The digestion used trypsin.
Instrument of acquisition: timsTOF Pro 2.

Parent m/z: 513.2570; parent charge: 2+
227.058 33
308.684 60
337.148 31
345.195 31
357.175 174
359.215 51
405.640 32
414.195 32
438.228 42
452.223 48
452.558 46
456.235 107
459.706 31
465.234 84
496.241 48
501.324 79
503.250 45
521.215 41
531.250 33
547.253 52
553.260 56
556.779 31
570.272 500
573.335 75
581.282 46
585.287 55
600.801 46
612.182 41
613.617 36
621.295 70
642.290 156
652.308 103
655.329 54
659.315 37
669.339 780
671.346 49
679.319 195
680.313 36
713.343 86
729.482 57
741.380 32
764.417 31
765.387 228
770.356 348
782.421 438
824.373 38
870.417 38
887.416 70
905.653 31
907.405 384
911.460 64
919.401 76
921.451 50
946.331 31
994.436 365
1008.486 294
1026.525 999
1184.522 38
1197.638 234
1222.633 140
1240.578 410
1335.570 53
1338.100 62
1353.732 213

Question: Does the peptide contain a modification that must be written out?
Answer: None.

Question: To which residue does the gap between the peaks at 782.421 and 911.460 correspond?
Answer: Gap: 129.039 | Match: glutamate (E) | Residue mass: 129.043

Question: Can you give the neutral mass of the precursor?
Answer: Applying (m/z − 1.00728) × 2 yields 1024.499 Da.

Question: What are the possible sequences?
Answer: NELVNSHGR
Posterior probability: 99%

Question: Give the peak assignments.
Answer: y5 at 570.272, y6 at 669.339, y7 at 782.421, y8 at 911.460, b3 at 357.175, y6-NH3 at 652.308, y7-H2O at 764.417, b4-H2O at 438.228, b5-NH3 at 553.260